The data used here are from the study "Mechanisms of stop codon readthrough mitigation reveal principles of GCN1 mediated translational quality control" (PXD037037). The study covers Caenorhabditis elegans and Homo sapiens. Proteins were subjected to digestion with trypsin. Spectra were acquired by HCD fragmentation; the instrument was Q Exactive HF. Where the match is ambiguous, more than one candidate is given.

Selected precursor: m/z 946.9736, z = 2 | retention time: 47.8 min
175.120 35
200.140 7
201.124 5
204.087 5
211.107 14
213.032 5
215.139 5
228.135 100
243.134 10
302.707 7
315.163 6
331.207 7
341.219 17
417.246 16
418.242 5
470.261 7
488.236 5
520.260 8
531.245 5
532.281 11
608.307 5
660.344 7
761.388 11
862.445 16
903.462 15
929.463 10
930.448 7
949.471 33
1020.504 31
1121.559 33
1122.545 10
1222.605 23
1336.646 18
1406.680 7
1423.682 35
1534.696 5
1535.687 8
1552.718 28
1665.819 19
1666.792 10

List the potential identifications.
VQIESNTTASTTQNSGVR (confident)

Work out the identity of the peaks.
y1 = 175.120, a2 = 200.140, b2-NH3 = 211.107, int. IE-CO = 215.139, b2 = 228.135, int. IE = 243.134, y3 = 331.207, b3 = 341.219, y4 = 418.242, b4 = 470.261, y5 = 532.281, y6 = 660.344, y7 = 761.388, y8 = 862.445, y9 = 949.471, y10 = 1020.504, y11 = 1121.559, y12 = 1222.605, y13 = 1336.646, y14 = 1423.682, y15-H2O = 1534.696, y15-NH3 = 1535.687, y15 = 1552.718, y16 = 1665.819

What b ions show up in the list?
b2, b3 and b4.

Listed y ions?
y1, y3, y4, y5, y6, y7, y8, y9, y10, y11, y12, y13, y14, y15 and y16.

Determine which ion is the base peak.
m/z 228.135: b2, the first 2 residues (VQ), charge 1+.

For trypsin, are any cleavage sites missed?
None were missed.